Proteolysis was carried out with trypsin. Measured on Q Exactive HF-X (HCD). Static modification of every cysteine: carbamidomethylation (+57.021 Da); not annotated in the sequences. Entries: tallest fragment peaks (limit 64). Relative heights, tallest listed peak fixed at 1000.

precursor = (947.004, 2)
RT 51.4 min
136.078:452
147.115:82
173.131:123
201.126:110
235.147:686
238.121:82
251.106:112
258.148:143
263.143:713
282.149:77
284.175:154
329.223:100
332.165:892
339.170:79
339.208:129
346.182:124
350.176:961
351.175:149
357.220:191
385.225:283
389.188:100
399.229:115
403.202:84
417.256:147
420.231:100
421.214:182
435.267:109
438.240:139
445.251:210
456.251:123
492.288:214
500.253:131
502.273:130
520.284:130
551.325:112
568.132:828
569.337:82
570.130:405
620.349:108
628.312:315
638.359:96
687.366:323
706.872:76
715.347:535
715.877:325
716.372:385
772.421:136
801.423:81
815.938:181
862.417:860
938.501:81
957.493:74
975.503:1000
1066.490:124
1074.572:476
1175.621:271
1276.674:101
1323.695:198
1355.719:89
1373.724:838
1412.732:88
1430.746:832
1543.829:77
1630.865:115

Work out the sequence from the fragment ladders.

The precursor sits at m/z 947.004 with charge 2+, so the neutral mass is 1891.993 Da.

y series, C-terminal end first, starting from the mass of water plus a proton (19.018):
y1 147.115: +128.097 = K
y2 284.175: +137.060 = H
y3 385.225: +101.050 = T
y4 500.253: +115.028 = D
y(n) 628.312: +128.059 = tentatively Q, or A + G, order unknown
y(n) 715.347: +87.035 = S
y(n) 862.417: +147.070 = F
y(n) 975.503: +113.086 = L/I
y(n) 1074.572: +99.069 = V
y(n) 1175.621: +101.049 = T
y(n) 1276.674: +101.053 = T
y(n) 1373.724: +97.050 = P
y(n) 1430.746: +57.022 = G
y(n) 1543.829: +113.083 = L/I
y(n) 1630.865: +87.036 = S
What is left from the last y ion to MH+: 262.14 = tentatively V + Y, order unknown

Take a proton (1.007) as the start and read the b series from the N-terminus:
b2 263.143: +262.136 = tentatively V + Y, order unknown
b3 350.176: +87.033 = S
b5 520.284: +170.108 = tentatively A + V, or G + L/I, order unknown

Partial sequence: (262.136 Da)SLGPTTVLFS(128.059 Da)DTHK. L is written for L/I.

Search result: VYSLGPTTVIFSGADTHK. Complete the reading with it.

Gap 262.136 -> VY (262.132)
Gap 128.059 -> GA (128.059)
Whole peptide: calculated 1891.968 Da, measured 1891.993.

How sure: 0.99
Assigned peaks: 136.078 -> Imm-Y, 147.115 -> y1, 173.131 -> int(SL-CO), 201.126 -> int(SL), 235.147 -> a2, 251.106 -> int(YS), 258.148 -> int(SLG), 263.143 -> b2, 284.175 -> y2, 332.165 -> b3-H2O, 350.176 -> b3, 385.225 -> y3, 399.229 -> int(PTTV), 421.214 -> int(YSLG), 445.251 -> b4-H2O, 492.288 -> a5, 500.253 -> y4, 502.273 -> b5-H2O, 520.284 -> b5, 628.312 -> y6, 687.366 -> y13++, 706.872 -> y14-H2O++, 715.347 -> y7, 715.877 -> y14++, 772.421 -> y15++, 801.423 -> b8-H2O, 815.938 -> y16++, 862.417 -> y8, 957.493 -> y9-H2O, 975.503 -> y9, 1074.572 -> y10, 1175.621 -> y11, 1276.674 -> y12, 1355.719 -> y13-H2O, 1373.724 -> y13, 1412.732 -> y14-H2O, 1430.746 -> y14, 1543.829 -> y15, 1630.865 -> y16